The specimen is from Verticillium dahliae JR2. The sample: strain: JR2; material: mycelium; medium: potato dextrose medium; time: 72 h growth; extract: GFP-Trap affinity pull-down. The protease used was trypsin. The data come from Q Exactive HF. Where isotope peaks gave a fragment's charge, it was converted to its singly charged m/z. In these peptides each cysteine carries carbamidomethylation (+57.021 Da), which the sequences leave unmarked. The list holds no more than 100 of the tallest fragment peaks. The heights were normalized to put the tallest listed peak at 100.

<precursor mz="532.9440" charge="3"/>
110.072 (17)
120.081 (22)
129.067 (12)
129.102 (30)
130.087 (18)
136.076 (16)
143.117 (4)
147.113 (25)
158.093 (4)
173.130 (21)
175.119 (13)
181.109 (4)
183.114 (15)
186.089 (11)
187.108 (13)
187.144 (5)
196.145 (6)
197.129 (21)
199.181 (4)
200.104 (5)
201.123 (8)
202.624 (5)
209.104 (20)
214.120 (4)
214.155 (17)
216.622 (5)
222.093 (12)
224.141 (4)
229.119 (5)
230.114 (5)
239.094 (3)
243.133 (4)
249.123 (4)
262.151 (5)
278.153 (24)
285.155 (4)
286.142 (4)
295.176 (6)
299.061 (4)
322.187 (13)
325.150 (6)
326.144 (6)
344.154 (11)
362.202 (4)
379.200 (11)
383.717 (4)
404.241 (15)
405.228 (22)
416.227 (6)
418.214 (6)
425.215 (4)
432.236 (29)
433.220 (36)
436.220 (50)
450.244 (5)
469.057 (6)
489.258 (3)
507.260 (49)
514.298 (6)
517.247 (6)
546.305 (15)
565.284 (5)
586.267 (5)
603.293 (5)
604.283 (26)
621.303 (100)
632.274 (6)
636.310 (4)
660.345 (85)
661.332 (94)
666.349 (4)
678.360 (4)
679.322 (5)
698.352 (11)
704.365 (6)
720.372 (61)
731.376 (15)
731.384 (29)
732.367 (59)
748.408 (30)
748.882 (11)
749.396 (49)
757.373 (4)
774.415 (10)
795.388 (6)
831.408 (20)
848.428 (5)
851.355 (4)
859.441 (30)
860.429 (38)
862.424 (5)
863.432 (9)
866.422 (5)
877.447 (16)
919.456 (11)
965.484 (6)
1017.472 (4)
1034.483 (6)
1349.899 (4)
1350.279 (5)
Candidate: QIAHLDAQVNAGTMK
Posterior probability: 99%
Mods: none
Error: +0.7 ppm
Matched intensity: 72%
Cleavages seen: 11 of 14
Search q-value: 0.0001
Neutral mass: 1595.810 Da
Order not fixed by the main ion series: Q1-H4
Peak labels: 110.072: imm. H | 129.067: internal-AG | 129.102: y(1)-H2O | 130.087: y(1)-NH3 | 147.113: y(1) | 158.093: internal-NA-CO | 181.109: internal-AH-CO | 186.089: internal-NA | 200.104: internal-AQ | 201.123: internal-LD-CO | 209.104: internal-AH | 214.120: internal-VN | 214.155: a(2) | 216.622: b(4)-H2O^2+ | 224.141: b(2)-H2O | 229.119: internal-LD | 230.114: internal-AGT | 278.153: y(2) | 285.155: internal-VNA | 295.176: b(3)-H2O | 322.187: internal-IAH | 344.154: internal-NAGT | 379.200: y(3) | 418.214: y(4)-H2O | 432.236: b(4)-H2O | 433.220: b(4)-NH3 | 436.220: y(4) | 450.244: b(4) | 489.258: y(5)-H2O | 507.260: y(5) | 546.305: b(5)-NH3 | 565.284: y(11)-H2O^2+ | 603.293: y(6)-H2O | 604.283: y(6)-NH3 | 621.303: y(6) | 660.345: b(13)^2+ | 661.332: b(6)-NH3 | 678.360: b(6) | 720.372: y(7) | 731.384: b(7)-H2O | 732.367: b(7)-NH3 | 749.396: b(7) | 831.408: y(8)-NH3 | 848.428: y(8) | 859.441: b(8)-H2O | 860.429: b(8)-NH3 | 877.447: b(8) | 919.456: y(9) | 1017.472: y(10)-NH3 | 1034.483: y(10)